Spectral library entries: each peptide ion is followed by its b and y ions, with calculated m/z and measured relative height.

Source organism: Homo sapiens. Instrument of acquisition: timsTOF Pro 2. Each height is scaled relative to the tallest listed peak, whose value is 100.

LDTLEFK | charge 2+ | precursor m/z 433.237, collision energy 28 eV
294.181	53	y2
423.224	100	y3
536.308	49	y4
637.356	81	y5
719.361	65	b6
752.383	60	y6

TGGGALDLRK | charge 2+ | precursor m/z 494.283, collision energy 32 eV
344.156	50	b5
416.298	73	y3
531.325	99	y4
644.409	79	y5
715.446	100	y6
772.468	56	y7
829.489	80	y8
886.510	85	y9

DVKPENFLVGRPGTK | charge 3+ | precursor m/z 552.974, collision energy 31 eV
343.198	49	b3
558.336	60	y5
615.357	38	y6
657.862	32	y12++
683.336	15	b6
714.426	100	y7
827.510	33	y8
830.404	27	b7
974.578	59	y9
1088.621	61	y10
1099.578	74	b10

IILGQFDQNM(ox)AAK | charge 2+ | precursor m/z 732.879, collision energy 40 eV
550.265	81	y5
678.324	70	y6
793.351	100	y7
940.419	34	y8
1029.536	58	b9
1068.478	71	y9
1125.499	37	y10
1238.583	58	y11
1351.667	13	y12

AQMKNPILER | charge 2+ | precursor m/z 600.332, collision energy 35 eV
304.162	50	y2
331.143	65	b3
417.246	68	y3
573.281	56	b5
627.382	80	y5
741.425	100	y6
783.418	53	b7
869.520	78	y7
896.502	27	b8
1000.561	81	y8